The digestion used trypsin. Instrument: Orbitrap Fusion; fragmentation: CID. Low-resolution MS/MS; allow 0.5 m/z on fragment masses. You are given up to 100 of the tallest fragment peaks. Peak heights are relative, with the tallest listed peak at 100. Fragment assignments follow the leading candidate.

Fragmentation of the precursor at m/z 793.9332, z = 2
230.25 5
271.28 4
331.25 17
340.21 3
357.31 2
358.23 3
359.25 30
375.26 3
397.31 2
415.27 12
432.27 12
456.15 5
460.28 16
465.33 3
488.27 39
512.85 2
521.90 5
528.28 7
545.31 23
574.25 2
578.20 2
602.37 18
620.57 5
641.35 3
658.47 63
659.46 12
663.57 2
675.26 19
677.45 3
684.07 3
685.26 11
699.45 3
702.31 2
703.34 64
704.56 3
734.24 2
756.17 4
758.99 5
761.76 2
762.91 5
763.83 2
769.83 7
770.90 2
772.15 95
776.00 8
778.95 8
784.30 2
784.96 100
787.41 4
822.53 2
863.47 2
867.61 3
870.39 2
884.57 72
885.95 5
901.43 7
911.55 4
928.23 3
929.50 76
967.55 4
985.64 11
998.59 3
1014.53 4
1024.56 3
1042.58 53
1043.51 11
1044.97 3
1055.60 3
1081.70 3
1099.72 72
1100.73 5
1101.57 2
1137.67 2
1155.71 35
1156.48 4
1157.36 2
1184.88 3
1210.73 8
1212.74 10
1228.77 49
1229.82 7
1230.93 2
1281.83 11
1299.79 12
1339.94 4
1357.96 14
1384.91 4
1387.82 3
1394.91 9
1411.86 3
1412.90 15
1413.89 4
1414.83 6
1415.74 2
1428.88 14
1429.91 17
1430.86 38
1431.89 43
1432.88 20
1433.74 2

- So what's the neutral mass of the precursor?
  Neutral mass = 2 × (m/z − 1.00728) = 1585.852 Da.

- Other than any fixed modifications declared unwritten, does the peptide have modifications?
  Yes, it carries a TMT 6/10/11-plex tag on the N-terminus.

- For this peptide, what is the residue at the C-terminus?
  Residue: arginine (R).

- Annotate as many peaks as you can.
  {"375.26": "y3 +SIR", "432.27": "y4 +G", "658.47": "y6 +II", "884.57": "y8 +PE", "985.64": "y9 +T", "1099.72": "y11 +GG", "1228.77": "y12 +E", "359.25": "b1 +[+229.1629]-E", "488.27": "b2 +E", "602.37": "b4 +GG", "703.34": "b5 +T", "929.50": "b7 +PE", "1155.71": "b9 +II", "1212.74": "b10 +G", "1299.79": "b11 +S", "1412.90": "b12 +I", "271.28": "y2-NH3", "357.31": "y3-H2O", "358.23": "y3-NH3", "415.27": "y4-NH3", "867.61": "y8-NH3", "967.55": "y9-H2O", "1081.70": "y11-H2O", "1210.73": "y12-H2O", "685.26": "b5-H2O", "911.55": "b7-H2O", "1137.67": "b9-H2O", "1281.83": "b11-H2O", "1394.91": "b12-H2O", "331.25": "a1", "460.28": "a2", "545.31": "b3 or y5", "1042.58": "y10 or b8", "784.96": "parent-H2O²⁺", "659.46": "y6 iso1", "1100.73": "y11 iso1", "1229.82": "y12 iso1", "1413.89": "b12 iso1"}

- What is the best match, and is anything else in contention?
  [+229.1629]-EEGGTPEIIGSIR
ID confidence: confident, 99%
Other possibilities: none

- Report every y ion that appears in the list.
  y3, y4, y6, y8, y9, y11 and y12.

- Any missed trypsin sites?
  None.

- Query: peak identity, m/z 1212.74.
  The peak at m/z 1212.74 comes from b10, that is, the first 10 residues (EEGGTPEIIG), charge 1+.